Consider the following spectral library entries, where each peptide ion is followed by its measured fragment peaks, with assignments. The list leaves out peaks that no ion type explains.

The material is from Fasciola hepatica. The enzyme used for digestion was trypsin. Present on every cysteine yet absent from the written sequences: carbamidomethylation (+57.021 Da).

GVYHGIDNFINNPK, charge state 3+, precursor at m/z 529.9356
120.078	24	immonium F
244.168	20	y2
293.177	6	y5^2
358.207	11	y3
366.700	6	y6^2
455.227	9	y4-NH3
472.246	100	y4
493.731	7	b9-NH3^2
585.337	98	y5
599.328	13	a6
627.329	20	b6
732.405	31	y6
742.350	27	b7
839.375	9	b8-NH3
856.391	8	b8
975.468	25	a9
985.439	5	b9-H2O
986.422	8	b9-NH3
1003.452	50	b9
1431.693	20	y12
1587.796	55	precursor
Confidence in the match: confident, 99%

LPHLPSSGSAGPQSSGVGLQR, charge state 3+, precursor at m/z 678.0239
235.117	8	int. PH
251.148	11	int. HL
303.179	15	y2
348.198	10	b3
416.259	11	y3
461.287	34	b4
465.248	8	b10-H2O^2
473.284	60	y4
502.763	8	b11^2
572.344	15	y5
629.378	56	y6
658.822	11	b14^2
672.021	10	precursor-H2O^3
702.357	11	b15^2
716.403	62	y7
785.423	8	y8-H2O
803.436	100	y8
858.440	16	b9-H2O
876.460	26	b9
913.481	10	y9-H2O
914.456	12	y9-NH3
929.466	17	b20^2
931.505	34	y9
947.508	25	b10
1004.527	57	b11
1011.531	34	y10-NH3
1028.537	85	y10
1067.554	10	y11-H2O
1085.557	23	y11
1298.643	13	b14-H2O
1385.680	13	b15-H2O
1559.782	21	b17
1571.760	10	y17
Confidence in the match: confident, 99%

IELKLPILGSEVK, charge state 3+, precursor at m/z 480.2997
129.103	15	y1-H2O
147.111	5	y1
215.140	22	a2
242.184	10	int. LK
243.133	25	b2
246.178	18	y2
274.100	5	int. GSE
316.688	20	y6^2
347.733	12	b6^2
462.247	10	y4
484.322	15	b4
519.276	100	y5
579.388	10	b5-H2O
597.394	17	b5
632.354	56	y6
694.442	32	b6
745.432	7	y7
807.529	21	b7
842.493	27	y8
955.586	18	y9
1196.751	46	y11
1307.805	27	y12-H2O
1325.811	23	y12
Confidence in the match: confident, 99%